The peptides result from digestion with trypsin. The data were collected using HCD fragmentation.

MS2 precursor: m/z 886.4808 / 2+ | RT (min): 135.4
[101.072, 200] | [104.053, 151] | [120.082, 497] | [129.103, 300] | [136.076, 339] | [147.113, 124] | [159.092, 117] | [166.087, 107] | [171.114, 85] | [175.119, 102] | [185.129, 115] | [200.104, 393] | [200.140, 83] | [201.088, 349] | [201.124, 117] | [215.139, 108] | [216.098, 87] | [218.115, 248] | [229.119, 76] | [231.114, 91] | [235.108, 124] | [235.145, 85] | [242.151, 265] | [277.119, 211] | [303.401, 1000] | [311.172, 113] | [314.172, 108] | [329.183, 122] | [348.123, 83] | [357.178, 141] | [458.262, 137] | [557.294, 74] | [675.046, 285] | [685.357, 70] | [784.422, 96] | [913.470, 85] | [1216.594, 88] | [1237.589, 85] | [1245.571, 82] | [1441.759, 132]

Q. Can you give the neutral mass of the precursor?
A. Using (m/z − 1.00728) × 2, the mass is 1770.947 Da.

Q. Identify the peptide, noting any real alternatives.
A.
1. LSQLDQVEKDLTALQA 99%

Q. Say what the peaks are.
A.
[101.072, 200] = Q immonium | [104.053, 151] = none | [120.082, 497] = none | [129.103, 300] = none | [136.076, 339] = none | [147.113, 124] = none | [159.092, 117] = none | [166.087, 107] = none | [171.114, 85] = none | [175.119, 102] = none | [185.129, 115] = none | [200.104, 393] = y2-H2O | [200.140, 83] = none | [201.088, 349] = y2-NH3 | [201.124, 117] = b2 | [215.139, 108] = none | [216.098, 87] = none | [218.115, 248] = y2 | [229.119, 76] = none | [231.114, 91] = none | [235.108, 124] = none | [235.145, 85] = none | [242.151, 265] = none | [277.119, 211] = none | [303.401, 1000] = none | [311.172, 113] = b3-H2O | [314.172, 108] = y3-NH3 | [329.183, 122] = b3 | [348.123, 83] = none | [357.178, 141] = int(QLD) | [458.262, 137] = int(KDLT) | [557.294, 74] = b5 | [675.046, 285] = none | [685.357, 70] = b6 | [784.422, 96] = b7 | [913.470, 85] = b8 | [1216.594, 88] = none | [1237.589, 85] = none | [1245.571, 82] = none | [1441.759, 132] = b13

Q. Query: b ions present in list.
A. b2, b3, b5, b6, b7, b8 and b13.